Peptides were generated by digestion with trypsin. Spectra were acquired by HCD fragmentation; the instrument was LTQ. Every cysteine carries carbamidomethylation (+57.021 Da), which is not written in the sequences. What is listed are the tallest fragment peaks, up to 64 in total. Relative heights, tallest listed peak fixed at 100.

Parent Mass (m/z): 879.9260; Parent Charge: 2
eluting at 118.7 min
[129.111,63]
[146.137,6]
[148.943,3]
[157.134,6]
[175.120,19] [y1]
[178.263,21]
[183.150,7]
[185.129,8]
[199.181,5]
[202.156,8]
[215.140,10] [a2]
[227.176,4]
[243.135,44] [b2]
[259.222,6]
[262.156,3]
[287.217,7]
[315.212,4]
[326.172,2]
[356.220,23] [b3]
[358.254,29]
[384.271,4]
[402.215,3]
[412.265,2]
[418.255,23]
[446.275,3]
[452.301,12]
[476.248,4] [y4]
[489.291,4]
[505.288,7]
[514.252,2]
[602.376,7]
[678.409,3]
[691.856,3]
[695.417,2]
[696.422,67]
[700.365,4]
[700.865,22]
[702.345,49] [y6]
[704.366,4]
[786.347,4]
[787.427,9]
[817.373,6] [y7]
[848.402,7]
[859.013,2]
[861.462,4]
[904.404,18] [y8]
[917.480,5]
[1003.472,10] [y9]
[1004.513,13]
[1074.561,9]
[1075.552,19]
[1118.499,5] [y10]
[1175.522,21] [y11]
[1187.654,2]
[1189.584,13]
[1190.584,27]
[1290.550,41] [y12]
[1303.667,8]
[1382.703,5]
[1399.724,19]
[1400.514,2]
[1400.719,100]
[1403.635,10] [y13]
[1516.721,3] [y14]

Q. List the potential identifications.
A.
- LELIDGDVSDPETAER [99%]

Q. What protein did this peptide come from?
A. Probable oxidoreductase protein (RHE_PF00540, Q2JYA7), residues 50 to 65.

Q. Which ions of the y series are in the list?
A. y1, y4, y6, y7, y8, y9, y10, y11, y12, y13 and y14.

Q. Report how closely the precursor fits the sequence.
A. Calculation gives m/z 879.9232, hence an error of +3.1 ppm.